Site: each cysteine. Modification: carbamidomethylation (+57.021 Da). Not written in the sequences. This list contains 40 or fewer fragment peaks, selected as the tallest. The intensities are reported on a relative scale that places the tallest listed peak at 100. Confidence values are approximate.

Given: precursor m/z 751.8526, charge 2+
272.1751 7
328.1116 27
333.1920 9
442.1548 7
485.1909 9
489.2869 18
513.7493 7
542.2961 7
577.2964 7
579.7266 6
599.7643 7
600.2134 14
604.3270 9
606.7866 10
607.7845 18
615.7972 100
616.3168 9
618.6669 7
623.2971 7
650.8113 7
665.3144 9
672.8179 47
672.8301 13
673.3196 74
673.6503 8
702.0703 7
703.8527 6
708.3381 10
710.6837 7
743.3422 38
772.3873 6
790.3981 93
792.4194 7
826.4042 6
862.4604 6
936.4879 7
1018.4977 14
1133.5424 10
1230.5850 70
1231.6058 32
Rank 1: SANPDDIWDRWK
ID confidence: almost certain, 99%
Lower-ranked matches: none found
Elemental formula: C67H95N19O21
Monoisotopic mass: 1501.6950 Da
Mass error: -2.9 ppm
Matched intensity: 72%
Backbone bonds with an ion: 9 of 11
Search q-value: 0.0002
Source protein: CR-type domain-containing protein (NEF87_000991, A0ABY6HMQ9)
Measured neutral mass: 1501.691 Da
Order taken from the database: D6-I7, W11-K12
Assignments: 615.7972 [y9 2+], 790.3981 [y5], 673.3196 [y10 2+ M+1], 1230.5850 [y9], 672.8179 [y10 2+], 743.3422 [p-NH3 2+], 328.1116 [int(PDD)], 489.2869 [y3], 1018.4977 [y7], 606.7866 [y9-H2O 2+], 1133.5424 [y8], 708.3381 [y11 2+], 333.1920 [y2], 604.3270 [y4], 485.1909 [b5], 442.1548 [int(NPDD)], 772.3873 [y5-H2O]

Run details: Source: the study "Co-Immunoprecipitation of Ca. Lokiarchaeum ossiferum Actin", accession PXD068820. The sample under study is from Candidatus Lokiarchaeum ossiferum. The sample: material: formaldehyde-crosslinked cell lysate; treatment: anti-Lokiactin antibody pull-down; extract: immunoprecipitation, on-bead digest. Proteolysis: trypsin. Data were collected on timsTOF HT.